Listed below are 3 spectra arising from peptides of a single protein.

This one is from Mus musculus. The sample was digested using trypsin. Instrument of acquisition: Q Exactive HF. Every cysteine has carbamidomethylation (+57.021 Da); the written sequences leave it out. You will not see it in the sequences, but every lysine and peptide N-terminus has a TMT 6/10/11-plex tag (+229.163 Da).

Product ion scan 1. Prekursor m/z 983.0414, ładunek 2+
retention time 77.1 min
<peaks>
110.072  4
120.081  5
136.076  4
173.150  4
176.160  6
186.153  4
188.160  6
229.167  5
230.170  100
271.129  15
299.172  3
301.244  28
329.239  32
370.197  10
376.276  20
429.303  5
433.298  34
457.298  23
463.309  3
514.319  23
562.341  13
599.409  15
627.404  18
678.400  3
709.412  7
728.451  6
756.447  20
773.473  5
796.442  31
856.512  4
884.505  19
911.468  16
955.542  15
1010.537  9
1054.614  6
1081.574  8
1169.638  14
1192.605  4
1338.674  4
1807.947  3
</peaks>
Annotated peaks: {"y1": 376.28, "y2": 433.30, "y3": 562.34, "y4": 709.41, "y5": 796.44, "y6": 911.47, "y7": 1010.54, "y8": 1081.57, "y10": 1338.67, "b1": 329.24, "b2": 457.30, "b3": 514.32, "b4": 627.40, "b5": 756.45, "b6": 884.51, "b7": 955.54, "b8": 1054.61, "b9": 1169.64, "y9-NH3": 1192.61, "a1": 301.24, "a2": 429.30, "a4": 599.41, "a5": 728.45, "a6": 856.51, "int. QGL": 299.17, "immonium F": 120.08, "whole tag": 230.17}
Putative peptide: VQGLEQAVDSFEGK (confidence 99%)

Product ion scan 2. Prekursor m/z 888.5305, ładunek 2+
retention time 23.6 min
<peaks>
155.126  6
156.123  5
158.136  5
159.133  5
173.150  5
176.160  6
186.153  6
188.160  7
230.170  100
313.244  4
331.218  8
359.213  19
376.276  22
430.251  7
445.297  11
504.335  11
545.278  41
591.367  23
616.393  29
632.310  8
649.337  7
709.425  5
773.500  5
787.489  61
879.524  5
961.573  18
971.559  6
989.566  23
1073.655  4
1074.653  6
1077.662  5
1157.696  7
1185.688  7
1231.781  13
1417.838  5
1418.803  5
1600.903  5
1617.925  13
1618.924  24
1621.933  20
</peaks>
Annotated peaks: {"y1": 376.28, "y2": 504.34, "y3": 591.37, "y5": 787.49, "y7": 1231.78, "y7²⁺": 616.39, "y9": 1417.84, "y9²⁺": 709.43, "b1": 359.21, "b2": 430.25, "b3": 545.28, "b4": 632.31, "b5": 989.57, "b7": 1185.69, "b5-H2O": 971.56, "a1": 331.22, "a5": 961.57, "a7": 1157.70, "precursor-H2O²⁺": 879.52, "int. SK": 445.30, "whole tag": 230.17}
Putative peptide: EADSKPVSQK (confidence 99%)

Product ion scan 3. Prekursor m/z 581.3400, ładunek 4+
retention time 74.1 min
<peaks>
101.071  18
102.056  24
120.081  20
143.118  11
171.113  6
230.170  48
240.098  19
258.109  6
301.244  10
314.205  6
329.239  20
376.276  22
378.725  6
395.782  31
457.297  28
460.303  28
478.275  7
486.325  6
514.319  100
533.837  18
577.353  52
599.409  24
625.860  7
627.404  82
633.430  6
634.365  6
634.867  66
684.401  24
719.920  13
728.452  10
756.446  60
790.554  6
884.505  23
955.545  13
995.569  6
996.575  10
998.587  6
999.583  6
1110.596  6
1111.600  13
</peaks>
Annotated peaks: {"y1": 376.28, "y3": 790.55, "y3²⁺": 395.78, "y4²⁺": 460.30, "y5²⁺": 533.84, "y6²⁺": 577.35, "y7²⁺": 634.87, "y8²⁺": 684.40, "y9²⁺": 719.92, "b1": 329.24, "b2": 457.30, "b3": 514.32, "b4": 627.40, "b5": 756.45, "b6": 884.51, "b7": 955.55, "y7-H2O²⁺": 625.86, "a1": 301.24, "a3": 486.33, "a4": 599.41, "a5": 728.45, "int. GL-CO": 143.12, "int. GL": 171.11, "int. EQ-H2O": 240.10, "int. EQ": 258.11, "immonium Q": 101.07, "immonium E": 102.06, "immonium F": 120.08, "whole tag": 230.17}
Putative peptide: VQGLEQAVDSFEGKK (confidence 99%)

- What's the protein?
  BAG family molecular chaperone regulator 3 (Bag3, Q9JLV1).

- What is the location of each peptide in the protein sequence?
  EADSKPVSQK (350-359), VQGLEQAVDSFEGK (437-450), VQGLEQAVDSFEGKK (437-451).

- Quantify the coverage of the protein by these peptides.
  The sequence coverage is 25 of 577 residues, equal to 4%.